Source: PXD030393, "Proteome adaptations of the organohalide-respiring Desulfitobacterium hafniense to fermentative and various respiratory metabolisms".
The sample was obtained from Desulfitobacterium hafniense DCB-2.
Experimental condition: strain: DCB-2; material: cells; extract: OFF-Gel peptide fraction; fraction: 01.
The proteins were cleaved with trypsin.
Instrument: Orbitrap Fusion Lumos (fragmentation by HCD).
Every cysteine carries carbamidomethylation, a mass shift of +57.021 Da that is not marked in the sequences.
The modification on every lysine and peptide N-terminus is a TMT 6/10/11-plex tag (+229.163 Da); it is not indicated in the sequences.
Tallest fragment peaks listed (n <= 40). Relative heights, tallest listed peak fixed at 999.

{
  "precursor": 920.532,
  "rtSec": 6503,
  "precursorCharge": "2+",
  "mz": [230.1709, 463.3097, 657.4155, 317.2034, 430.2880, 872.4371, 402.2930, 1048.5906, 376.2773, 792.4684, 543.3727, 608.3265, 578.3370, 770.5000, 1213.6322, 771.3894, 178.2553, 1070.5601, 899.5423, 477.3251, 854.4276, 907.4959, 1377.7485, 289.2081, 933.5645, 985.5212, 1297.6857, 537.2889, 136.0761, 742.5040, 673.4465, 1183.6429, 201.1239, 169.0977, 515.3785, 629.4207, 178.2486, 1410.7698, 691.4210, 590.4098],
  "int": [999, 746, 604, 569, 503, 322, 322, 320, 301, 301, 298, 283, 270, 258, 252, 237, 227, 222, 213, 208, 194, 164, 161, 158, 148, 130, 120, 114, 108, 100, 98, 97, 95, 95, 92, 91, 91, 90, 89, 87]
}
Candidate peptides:
- SILNLYDTIDSK | confident, 99%
Formula: C77[13C]8H140N16[15N]2O26; Calculated monoisotopic mass: 1839.0395 Da; Matched intensity: 73%; Bonds covered: 11 of 11; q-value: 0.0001; Organism: Desulfitobacterium hafniense; Neutral mass: 1839.049 Da; Order not shown by the fragments: none
Peak identities:
m/z 136.0761: Y immonium
m/z 230.1709: whole tag
m/z 289.2081: a1+
m/z 317.2034: b1+
m/z 376.2773: y1+
m/z 402.2930: a2+
m/z 430.2880: b2+
m/z 463.3097: y2+
m/z 515.3785: a3+
m/z 543.3727: b3+
m/z 578.3370: y3+
m/z 629.4207: a4+
m/z 657.4155: b4+
m/z 691.4210: y4+
m/z 742.5040: a5+
m/z 770.5000: b5+
m/z 792.4684: y5+
m/z 907.4959: y6+
m/z 933.5645: b6+
m/z 1048.5906: b7+
m/z 1070.5601: y7+
m/z 1183.6429: y8+
m/z 1297.6857: y9+
m/z 1377.7485: b10+
m/z 1410.7698: y10+
Looks chimeric with: GSYAYTLIDIETPAAPEM[Oxidation]ITK, charge 3, m/z 920.16; its peaks: y2+ 477.3251, b3+ 537.2889, y3+ 590.4098, b4+ 608.3265, b5+ 771.3894, b6+ 872.4371, b7+ 985.5212, b9+ 1213.6322